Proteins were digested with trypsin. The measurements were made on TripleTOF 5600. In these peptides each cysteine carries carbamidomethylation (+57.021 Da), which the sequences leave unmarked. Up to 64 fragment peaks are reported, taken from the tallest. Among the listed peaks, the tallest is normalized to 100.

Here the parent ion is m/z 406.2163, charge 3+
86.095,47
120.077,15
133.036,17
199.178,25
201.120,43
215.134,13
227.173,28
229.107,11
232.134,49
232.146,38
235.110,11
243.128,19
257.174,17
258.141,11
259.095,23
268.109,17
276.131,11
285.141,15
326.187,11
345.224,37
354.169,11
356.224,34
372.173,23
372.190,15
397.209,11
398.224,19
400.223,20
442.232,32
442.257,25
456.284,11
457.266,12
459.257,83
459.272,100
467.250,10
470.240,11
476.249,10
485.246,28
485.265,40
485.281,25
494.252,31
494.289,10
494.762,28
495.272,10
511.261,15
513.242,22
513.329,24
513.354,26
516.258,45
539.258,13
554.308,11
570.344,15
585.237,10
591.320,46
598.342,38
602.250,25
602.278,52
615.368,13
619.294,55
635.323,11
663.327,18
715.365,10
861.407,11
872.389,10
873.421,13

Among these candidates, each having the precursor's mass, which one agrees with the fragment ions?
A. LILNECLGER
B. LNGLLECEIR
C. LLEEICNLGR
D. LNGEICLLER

LLEEICNLGR, option C. How many b and y ions match? 1 for A, 0 for B, 7 for C and 0 for D.

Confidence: 99%
Ion assignments: 86.095 -> imm(L/I), 199.178 -> a2, 227.173 -> b2, 345.224 -> y3, 356.224 -> b3, 372.173 -> internal LEE, 442.232 -> y4-NH3, 457.266 -> a4, 459.272 -> y4, 467.250 -> b4-H2O, 485.265 -> b4, 598.342 -> b5, 602.278 -> y5-NH3, 619.294 -> y5, 715.365 -> y6-NH3